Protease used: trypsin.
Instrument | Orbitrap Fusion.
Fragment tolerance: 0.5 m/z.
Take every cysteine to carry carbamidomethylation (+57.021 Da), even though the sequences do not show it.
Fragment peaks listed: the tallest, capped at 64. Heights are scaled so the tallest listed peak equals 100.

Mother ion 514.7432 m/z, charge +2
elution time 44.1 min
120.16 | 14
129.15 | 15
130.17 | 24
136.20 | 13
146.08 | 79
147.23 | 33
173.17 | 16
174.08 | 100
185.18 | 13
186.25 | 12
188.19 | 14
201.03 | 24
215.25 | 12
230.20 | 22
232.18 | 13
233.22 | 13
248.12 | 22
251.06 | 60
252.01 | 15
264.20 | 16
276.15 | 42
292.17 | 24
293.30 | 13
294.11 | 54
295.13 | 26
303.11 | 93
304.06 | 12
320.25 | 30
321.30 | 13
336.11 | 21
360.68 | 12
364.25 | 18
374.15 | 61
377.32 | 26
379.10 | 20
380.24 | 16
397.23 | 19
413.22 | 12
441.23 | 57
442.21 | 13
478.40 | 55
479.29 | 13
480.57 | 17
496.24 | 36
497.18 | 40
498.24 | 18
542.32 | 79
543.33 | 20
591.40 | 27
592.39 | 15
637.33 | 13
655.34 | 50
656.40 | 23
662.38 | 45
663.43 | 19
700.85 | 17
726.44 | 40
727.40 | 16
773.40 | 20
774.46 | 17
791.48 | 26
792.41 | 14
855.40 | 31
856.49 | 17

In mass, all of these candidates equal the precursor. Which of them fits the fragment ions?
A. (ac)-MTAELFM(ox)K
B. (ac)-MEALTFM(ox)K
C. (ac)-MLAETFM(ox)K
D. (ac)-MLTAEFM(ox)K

Select B ((ac)-MEALTFM(ox)K). Looking at matched b and y ions, we get 6 for A, 10 for B, 7 for C and 6 for D.

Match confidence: 99%
Assignments:
* 294.11 = y2+
* 441.23 = y3+
* 542.32 = y4+
* 655.34 = y5+
* 726.44 = y6+
* 855.40 = y7+
* 174.08 = b1+
* 303.11 = b2+
* 374.15 = b3+
* 129.15 = y1-H2O+
* 276.15 = y2-H2O+
* 637.33 = y5-H2O+
* 146.08 = a1+
* 120.16 = imm. F
* 442.21 = y3+ isotope
* 543.33 = y4+ isotope
* 656.40 = y5+ isotope
* 727.40 = y6+ isotope
* 856.49 = y7+ isotope